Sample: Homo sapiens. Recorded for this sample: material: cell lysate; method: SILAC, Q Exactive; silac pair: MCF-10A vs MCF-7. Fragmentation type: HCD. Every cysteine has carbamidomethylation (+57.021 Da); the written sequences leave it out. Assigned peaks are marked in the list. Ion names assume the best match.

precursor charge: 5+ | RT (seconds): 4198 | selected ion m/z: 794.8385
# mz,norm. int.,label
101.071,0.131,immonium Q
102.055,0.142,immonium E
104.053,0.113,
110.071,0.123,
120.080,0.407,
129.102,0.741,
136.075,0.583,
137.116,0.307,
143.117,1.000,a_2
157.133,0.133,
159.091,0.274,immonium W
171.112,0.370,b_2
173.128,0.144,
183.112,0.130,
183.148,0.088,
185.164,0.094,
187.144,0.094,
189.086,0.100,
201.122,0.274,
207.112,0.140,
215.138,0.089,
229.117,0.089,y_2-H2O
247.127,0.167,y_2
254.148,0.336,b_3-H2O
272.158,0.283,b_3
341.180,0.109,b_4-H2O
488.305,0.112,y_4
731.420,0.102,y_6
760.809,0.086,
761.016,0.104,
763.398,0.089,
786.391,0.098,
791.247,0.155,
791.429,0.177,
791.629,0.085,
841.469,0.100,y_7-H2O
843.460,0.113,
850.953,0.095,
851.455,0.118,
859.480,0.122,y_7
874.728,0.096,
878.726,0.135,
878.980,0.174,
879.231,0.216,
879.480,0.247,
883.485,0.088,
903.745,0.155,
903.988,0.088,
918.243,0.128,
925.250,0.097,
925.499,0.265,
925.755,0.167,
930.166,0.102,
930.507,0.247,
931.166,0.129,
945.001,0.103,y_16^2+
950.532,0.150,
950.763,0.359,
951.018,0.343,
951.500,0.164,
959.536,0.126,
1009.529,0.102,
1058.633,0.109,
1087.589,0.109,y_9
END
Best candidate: GLTSVINQKLKDDEVAQLKKSADTLWDIQKDLKDL at M+1 [60%]; else something unlisted [40%]
Precursor neutral mass: 3969.156 Da (M+1 peak)